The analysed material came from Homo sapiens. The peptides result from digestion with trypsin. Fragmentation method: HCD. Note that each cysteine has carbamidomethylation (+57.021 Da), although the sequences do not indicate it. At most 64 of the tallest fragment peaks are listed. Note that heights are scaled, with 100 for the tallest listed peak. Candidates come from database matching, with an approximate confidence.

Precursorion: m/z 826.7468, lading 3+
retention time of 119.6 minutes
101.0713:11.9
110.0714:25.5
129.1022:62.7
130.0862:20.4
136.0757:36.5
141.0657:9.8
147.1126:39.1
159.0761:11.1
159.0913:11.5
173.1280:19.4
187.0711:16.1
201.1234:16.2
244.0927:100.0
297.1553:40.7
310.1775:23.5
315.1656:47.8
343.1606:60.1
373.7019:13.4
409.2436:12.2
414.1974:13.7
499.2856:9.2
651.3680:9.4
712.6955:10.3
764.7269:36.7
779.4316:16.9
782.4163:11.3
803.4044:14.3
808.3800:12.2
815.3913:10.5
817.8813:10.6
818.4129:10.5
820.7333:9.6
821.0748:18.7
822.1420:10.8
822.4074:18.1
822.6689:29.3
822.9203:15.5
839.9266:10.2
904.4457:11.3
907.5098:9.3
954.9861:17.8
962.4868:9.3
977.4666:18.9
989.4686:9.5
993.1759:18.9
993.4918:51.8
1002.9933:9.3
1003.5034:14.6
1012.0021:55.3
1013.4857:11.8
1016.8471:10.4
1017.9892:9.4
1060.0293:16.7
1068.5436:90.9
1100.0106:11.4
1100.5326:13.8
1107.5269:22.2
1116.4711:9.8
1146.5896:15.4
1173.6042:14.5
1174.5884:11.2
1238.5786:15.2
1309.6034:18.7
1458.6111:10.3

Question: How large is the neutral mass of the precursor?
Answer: 2477.219 Da, found by subtracting 1.00728 from the m/z and multiplying the difference by 3.

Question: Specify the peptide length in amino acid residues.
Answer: 21 residues long.

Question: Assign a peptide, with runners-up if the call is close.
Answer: {"AN(deam)GVLNTEDREEEIKQIEVYK": "98%"}

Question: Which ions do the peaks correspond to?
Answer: y1 = 147.11 | y2 = 310.18 | y3 = 409.24 | y5 = 651.37 | y6 = 779.43 | y7 = 907.51 | y12++ = 782.42 | y13++ = 839.93 | y14++ = 904.45 | y15++ = 954.99 | y16++ = 1012.00 | y17++ = 1068.54 | y19++ = 1146.59 | y19+++ = 764.73 | b2 = 187.07 | b3 = 244.09 | b4 = 343.16 | b13 = 1458.61 | y1-H2O = 129.10 | y1-NH3 = 130.09 | y16-H2O++ = 1002.99 | y16-NH3++ = 1003.50 | y17-NH3++ = 1060.03 | b17-NH3++ = 962.49 | a2 = 159.08 | a4 = 315.17 | precursor-H2O+++ = 820.73 | precursor-NH3+++ = 821.07 | internal-EIKQ = 499.29 | imm(Q) = 101.07 | imm(Y) = 136.08